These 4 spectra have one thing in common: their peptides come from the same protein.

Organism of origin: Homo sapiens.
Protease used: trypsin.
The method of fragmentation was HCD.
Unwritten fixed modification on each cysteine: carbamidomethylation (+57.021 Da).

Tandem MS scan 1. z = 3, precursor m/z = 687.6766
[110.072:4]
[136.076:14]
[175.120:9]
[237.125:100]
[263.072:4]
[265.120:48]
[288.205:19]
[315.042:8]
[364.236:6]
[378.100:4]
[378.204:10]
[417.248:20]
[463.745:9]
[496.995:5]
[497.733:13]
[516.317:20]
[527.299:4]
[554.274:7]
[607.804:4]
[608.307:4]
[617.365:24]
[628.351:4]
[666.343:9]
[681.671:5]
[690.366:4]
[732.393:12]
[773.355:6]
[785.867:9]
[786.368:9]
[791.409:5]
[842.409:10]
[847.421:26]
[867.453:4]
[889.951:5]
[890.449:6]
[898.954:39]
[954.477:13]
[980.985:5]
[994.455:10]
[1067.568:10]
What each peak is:
175.120 y1 +R
288.205 y2 +I
417.248 y3 +E
516.317 y4 +V
617.365 y5 +T
732.393 y6 +D
847.421 y7 +D
994.455 y8 +M[+15.9949]
497.733 y8 2+
554.274 y9 2+ +L
785.867 y12 2+ +HYY
842.409 y13 2+ +I
898.954 y14 2+ +I
265.120 b2 +TY
378.204 b3 +I
628.351 b5 +IH
791.409 b6 +Y
954.477 b7 +Y
1067.568 b8 +L
607.804 b9 2+ +M[+15.9949]
773.355 b12 2+ +DDT
889.951 y14-H2O 2+
237.125 a2
666.343 parent-CH4SO 3+
681.671 parent-H2O 3+
263.072 internal M[+15.9949]D
364.236 internal IIH
378.100 internal M[+15.9949]DD
527.299 internal YIIH
110.072 imm(H)
136.076 imm(Y)
608.307 b9 2+ M+1
786.368 y12 2+ M+1
890.449 y14-H2O 2+ M+1
Best hit: TYIIHYYLM[+15.9949]DDTVEIR - near certain, 99%

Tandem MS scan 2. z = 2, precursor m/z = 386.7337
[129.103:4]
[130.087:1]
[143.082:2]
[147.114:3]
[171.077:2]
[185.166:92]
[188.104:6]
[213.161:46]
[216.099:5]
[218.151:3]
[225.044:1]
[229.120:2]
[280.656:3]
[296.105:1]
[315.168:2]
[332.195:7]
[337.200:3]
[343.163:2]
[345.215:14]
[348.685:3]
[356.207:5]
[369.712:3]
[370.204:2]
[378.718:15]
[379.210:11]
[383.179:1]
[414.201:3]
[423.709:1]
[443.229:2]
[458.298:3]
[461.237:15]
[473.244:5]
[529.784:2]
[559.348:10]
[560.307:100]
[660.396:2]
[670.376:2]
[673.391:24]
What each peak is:
147.114 y1 +K
218.151 y2 +A
332.195 y3 +N
461.237 y4 +E
560.307 y5 +V
280.656 y5 2+
673.391 y6 +L
337.200 y6 2+
213.161 b2 +VL
129.103 y1-H2O
130.087 y1-NH3
315.168 y3-NH3
443.229 y4-H2O
185.166 a2
229.120 internal VE
343.163 internal VEN
414.201 internal VENA
Best hit: VLVENAK - near certain, 99%

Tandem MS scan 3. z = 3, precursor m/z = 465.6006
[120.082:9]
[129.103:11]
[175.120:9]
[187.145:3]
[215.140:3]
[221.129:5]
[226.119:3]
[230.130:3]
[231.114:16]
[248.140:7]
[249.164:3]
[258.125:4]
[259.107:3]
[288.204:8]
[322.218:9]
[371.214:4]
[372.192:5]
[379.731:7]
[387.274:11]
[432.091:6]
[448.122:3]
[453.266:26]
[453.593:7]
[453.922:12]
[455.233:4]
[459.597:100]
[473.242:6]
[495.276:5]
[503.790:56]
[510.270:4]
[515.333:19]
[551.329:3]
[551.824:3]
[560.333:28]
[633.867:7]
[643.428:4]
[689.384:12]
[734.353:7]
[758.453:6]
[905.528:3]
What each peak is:
175.120 y1 +R
288.204 y2 +L
387.274 y3 +V
515.333 y4 +Q
643.428 y5 +K
322.218 y5 2+
758.453 y6 +D
379.731 y6 2+
905.528 y7 +F
453.266 y7 2+
503.790 y8 2+ +T
560.333 y9 2+ +L
633.867 y10 2+ +F
495.276 y8-NH3 2+
551.329 y9-H2O 2+
551.824 y9-NH3 2+
258.125 b2-H2O
259.107 b2-NH3
372.192 b3-NH3
473.242 b4-NH3
734.353 b6-H2O
248.140 a2
459.597 parent-H2O 3+
187.145 internal LT-CO
215.140 internal LT
120.082 imm(F)
Best hit: QFLTFDKQVLR - near certain, 99%

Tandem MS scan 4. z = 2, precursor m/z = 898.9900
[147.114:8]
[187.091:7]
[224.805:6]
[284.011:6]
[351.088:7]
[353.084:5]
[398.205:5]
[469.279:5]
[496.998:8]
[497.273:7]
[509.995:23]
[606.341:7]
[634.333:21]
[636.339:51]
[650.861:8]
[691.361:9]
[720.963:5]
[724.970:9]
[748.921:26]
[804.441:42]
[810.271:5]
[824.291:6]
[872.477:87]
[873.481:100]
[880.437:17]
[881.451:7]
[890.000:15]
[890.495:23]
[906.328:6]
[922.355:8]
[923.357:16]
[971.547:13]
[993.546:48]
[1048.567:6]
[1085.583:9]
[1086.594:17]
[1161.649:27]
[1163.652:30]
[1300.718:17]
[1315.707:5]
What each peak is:
147.114 y1 +K
636.339 y6
993.546 y9 +PFL
1163.652 y11 +GL
1300.718 y12 +H
650.861 y12 2+
748.921 y14 2+ +PV
398.205 b4
497.273 b5 +V
634.333 b6 +H
691.361 b7 +G
804.441 b8 +L
1048.567 b10 +PF
1161.649 b11 +L
469.279 a5
606.341 a6
Best hit: VSNPVHGLPFLPGTSFK - near certain, 99%

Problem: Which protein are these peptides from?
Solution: EF-hand domain-containing protein 1 (EFHC1, Q5JVL4).

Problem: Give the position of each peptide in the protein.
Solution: VSNPVHGLPFLPGTSFK (2-18), QFLTFDKQVLR (234-244), TYIIHYYLMDDTVEIR (261-276), VLVENAK (300-306).

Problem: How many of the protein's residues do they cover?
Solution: Sequence coverage is 8% (51 of 640 residues).